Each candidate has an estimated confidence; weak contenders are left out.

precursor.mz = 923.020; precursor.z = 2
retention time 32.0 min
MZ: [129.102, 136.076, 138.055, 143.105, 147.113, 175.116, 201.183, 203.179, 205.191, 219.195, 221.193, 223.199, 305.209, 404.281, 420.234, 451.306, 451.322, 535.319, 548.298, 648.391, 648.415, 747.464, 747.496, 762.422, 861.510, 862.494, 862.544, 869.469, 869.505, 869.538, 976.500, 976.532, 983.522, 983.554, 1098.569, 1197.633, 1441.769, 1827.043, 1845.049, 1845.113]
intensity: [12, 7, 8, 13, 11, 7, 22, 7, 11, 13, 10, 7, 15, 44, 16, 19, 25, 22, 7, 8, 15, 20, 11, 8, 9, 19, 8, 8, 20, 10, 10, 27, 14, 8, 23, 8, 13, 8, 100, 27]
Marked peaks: 420.234 [b1], 451.322 [y1], 548.298 [b2], 762.422 [b4], 861.510 [b5], 869.505 [y5], 976.532 [b6]
Peptide call: (itraq8)-DQTIVDPFSSK(itraq8) - 90%
Modifications: an iTRAQ 8-plex tag on the N-terminus and an iTRAQ 8-plex tag on K11 | Theoretical neutral mass: 1844.0141 Da | Explained intensity: 17% | Backbone bonds with an ion: 6 of 10 | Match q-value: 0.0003 | From protein: Structural maintenance of chromosomes protein (SMC3, A0ABI7W0R9) | Position in protein: 16-26

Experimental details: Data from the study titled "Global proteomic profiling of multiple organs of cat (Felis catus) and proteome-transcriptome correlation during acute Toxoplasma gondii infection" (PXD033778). The sample material stems from Felis catus. Sample details: time: 7 days post-infection. Digestion protease: trypsin. The mass spectrometer used for acquisition was TripleTOF 5600.